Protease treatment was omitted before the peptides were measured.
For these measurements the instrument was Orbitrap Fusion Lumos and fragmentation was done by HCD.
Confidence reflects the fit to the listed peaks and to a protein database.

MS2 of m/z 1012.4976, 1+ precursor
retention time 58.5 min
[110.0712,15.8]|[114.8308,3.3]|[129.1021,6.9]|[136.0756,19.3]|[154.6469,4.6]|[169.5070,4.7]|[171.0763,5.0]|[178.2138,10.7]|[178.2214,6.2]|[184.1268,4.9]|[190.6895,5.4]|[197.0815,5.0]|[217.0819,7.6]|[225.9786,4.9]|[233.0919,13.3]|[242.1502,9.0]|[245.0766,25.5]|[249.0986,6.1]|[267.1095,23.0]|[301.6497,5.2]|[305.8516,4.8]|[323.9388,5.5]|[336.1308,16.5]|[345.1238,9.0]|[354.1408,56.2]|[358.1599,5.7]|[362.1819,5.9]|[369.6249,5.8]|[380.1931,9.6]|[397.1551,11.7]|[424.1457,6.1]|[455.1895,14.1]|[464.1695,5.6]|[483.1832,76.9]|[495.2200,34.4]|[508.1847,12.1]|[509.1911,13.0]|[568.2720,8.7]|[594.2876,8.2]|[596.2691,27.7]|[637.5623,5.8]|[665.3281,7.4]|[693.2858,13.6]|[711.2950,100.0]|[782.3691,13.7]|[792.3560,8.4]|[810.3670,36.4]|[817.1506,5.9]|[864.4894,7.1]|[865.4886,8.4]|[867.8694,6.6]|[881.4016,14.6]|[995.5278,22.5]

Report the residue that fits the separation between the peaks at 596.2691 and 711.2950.
Observed difference: 115.0259. Matching residue: aspartate (D). Residue mass: 115.0269.

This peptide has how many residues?
Its length is 9 residues.

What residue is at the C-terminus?
Leucine or isoleucine, i.e. L/I.

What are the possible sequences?
SEHELDVAL
Assignment confidence: almost certain, 99%
Other candidates: none

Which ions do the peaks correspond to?
217.0819: b(2) | 354.1408: b(3) | 483.1832: b(4) | 596.2691: b(5) | 711.2950: b(6) | 810.3670: b(7) | 881.4016: b(8) | 693.2858: b(6)-H2O | 792.3560: b(7)-H2O | 455.1895: a(4) | 568.2720: a(5) | 782.3691: a(7) | 249.0986: internal-EH-H2O | 267.1095: internal-EH | 358.1599: internal-ELD | 362.1819: internal-HEL-H2O | 380.1931: internal-HEL | 495.2200: internal-HELD | 110.0712: immonium H

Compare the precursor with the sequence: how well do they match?
m/z calculated: 1012.4946. Resulting error: +3.0 ppm.